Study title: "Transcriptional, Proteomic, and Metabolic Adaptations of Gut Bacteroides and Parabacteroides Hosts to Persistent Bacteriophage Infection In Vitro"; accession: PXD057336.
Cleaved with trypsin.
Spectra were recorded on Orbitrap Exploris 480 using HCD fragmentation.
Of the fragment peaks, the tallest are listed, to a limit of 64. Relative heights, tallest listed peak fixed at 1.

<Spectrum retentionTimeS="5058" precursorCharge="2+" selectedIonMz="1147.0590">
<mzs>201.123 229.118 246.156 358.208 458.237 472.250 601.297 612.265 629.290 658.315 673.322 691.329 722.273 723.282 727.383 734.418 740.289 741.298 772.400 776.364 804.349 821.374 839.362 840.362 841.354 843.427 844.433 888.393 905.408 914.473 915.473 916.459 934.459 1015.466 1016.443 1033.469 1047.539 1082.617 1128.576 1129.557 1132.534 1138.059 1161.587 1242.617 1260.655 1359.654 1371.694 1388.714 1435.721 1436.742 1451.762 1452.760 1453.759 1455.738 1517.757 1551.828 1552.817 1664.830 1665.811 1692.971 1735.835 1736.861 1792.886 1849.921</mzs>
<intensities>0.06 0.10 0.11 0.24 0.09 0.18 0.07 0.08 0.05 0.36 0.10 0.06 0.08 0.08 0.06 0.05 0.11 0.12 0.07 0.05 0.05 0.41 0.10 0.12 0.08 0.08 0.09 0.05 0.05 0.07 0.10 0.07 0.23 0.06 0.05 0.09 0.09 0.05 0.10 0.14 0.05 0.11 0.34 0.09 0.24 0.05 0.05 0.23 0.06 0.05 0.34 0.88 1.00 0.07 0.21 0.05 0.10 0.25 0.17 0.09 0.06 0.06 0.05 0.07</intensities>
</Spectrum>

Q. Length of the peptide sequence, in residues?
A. Residue count: 21.

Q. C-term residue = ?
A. K, that is, lysine.

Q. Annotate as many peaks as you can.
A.
201.123	a2
229.118	b2
358.208	y3
472.250	y4
601.297	y5
612.265	b7-NH3
629.290	b7
658.315	y6
776.364	b8
804.349	y7-NH3
821.374	y7
905.408	b9
916.459	y8-H2O
934.459	y8
1016.443	b10-NH3
1033.469	b10
1047.539	y9
1132.534	b11
1138.059	precursor-H2O(2+)
1161.587	y10
1260.655	y11
1359.654	b13
1371.694	y12-NH3
1388.714	y12
1517.757	y13
1664.830	y14
1735.835	y15
1792.886	y16
1849.921	y17

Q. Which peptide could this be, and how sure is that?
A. VETNGGAFEQVNLLYGENPNK
How sure: 99%
Other possibilities: none
Apparently also in the isolation window: VDSYGSMVPINNVAAVNTPDAR (2+), giving y2 246.156, y4 458.237, y6 673.322, b7 740.289, b8 839.362, y8 843.427, y9 914.473, y14 1451.762